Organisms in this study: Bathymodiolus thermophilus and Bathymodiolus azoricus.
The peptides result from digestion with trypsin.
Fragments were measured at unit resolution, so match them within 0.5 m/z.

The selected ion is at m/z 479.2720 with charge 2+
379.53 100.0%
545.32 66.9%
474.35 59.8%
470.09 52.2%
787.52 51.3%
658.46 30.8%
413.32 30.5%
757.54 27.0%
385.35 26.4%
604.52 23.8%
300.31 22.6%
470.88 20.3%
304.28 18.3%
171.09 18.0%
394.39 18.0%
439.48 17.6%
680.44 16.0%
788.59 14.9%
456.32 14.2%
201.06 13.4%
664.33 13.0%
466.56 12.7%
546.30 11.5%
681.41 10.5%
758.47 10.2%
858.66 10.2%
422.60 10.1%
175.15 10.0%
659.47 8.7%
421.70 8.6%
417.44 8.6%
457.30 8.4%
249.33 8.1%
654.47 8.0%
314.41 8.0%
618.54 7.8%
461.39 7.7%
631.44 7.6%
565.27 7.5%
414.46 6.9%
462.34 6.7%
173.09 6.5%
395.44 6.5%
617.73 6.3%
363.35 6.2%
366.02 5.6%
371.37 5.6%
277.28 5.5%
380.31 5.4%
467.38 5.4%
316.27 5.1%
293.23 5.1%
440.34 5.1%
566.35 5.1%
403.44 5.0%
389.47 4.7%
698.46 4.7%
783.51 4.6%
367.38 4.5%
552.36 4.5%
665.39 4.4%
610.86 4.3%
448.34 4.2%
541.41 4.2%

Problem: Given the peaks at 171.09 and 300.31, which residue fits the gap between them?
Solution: Subtraction gives 129.22, which matches the residue mass of glutamate (E) (129.04).

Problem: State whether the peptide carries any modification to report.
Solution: The answer is no.

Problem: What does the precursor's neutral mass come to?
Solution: First m/z − 1.00728, then × 2: 956.529 Da.

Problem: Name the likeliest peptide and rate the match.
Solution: VAELAGLER - 0.99

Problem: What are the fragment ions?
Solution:
ion	m/z
y1	175.15
y2	304.28
y3	417.44
y4	474.35
y5	545.32
y6	658.46
y7	787.52
y7^2+	394.39
y8	858.66
b2	171.09
b3	300.31
b4	413.32
b6	541.41
b7	654.47
b8	783.51
a4 or y7-H2O^2+	385.35
y4-H2O or a5	456.32
precursor-H2O^2+	470.09
b4 iso1	414.46
y5 iso1	546.30
y6 iso1	659.47
y7 iso1	788.59

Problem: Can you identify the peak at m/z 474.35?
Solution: The m/z 474.35 peak is y4, meaning the last 4 residues (GLER), charge 1+.